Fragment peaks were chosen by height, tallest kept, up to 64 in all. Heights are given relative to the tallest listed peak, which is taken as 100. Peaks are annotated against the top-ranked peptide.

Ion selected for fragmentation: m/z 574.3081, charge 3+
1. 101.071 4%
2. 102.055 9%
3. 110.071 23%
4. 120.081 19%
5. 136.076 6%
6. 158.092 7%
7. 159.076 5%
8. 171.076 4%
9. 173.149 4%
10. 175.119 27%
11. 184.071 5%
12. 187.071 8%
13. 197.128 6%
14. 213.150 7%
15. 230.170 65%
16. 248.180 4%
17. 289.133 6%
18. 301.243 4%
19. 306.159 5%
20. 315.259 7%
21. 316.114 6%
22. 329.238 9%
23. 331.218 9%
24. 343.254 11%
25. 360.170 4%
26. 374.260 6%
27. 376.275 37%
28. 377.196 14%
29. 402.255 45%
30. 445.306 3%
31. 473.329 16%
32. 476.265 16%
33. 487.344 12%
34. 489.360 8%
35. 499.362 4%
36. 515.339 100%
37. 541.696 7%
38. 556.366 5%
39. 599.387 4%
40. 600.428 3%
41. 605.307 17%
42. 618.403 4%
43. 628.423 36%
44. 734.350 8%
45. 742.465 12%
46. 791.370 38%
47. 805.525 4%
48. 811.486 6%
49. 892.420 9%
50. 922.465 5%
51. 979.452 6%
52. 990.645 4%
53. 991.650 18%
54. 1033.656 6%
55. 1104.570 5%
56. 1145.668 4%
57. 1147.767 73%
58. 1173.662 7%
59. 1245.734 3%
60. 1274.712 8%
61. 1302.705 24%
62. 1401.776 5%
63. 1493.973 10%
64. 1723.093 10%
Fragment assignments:
102.055: immonium E
158.092: y1-NH3
159.076: internal TG
175.119: y1
187.071: internal GE
230.170: whole tag
289.133: y2-NH3
306.159: y2
316.114: internal GEE
331.218: b1
360.170: y3-NH3
374.260: a2
377.196: y3
402.255: b2
476.265: y4
487.344: a3
515.339: b3
600.428: a4
605.307: y5
628.423: b4
734.350: y6
742.465: b5
791.370: y7
811.486: b6-H2O
892.420: y8
979.452: y9
Peptide: (+229.16)-TALINSTGEEVAMR (confidence 0.99)
Modifications: a TMT 6/10/11-plex tag on the N-terminus
Formula: C69[13C]4H126N19[15N]O25S
Precursor error: -0.2 ppm
Matched intensity: 56%
Bonds covered: 13 of 13
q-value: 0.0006
From protein: Prelamin-A/C (LMNA, P02545)
Residues: 528-541
Taxon: Homo sapiens
Observed mass: 1719.902 Da

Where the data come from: The sample material stems from Homo sapiens. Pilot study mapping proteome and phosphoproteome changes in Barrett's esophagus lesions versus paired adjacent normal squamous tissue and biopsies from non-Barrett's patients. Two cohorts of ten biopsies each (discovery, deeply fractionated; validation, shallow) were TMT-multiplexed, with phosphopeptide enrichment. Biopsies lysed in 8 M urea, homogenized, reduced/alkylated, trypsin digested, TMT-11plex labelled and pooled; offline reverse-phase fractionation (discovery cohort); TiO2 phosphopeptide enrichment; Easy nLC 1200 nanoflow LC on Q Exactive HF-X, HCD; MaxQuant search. Experimental condition: material: esophageal biopsy; multiplexed: Barrett's esophagus, paired adjacent normal and non-Barrett's control biopsies. The enzyme used for digestion was trypsin. The instrument was Q Exactive HF-X. Fragments with a clear isotope pattern were recalculated as singly charged ions.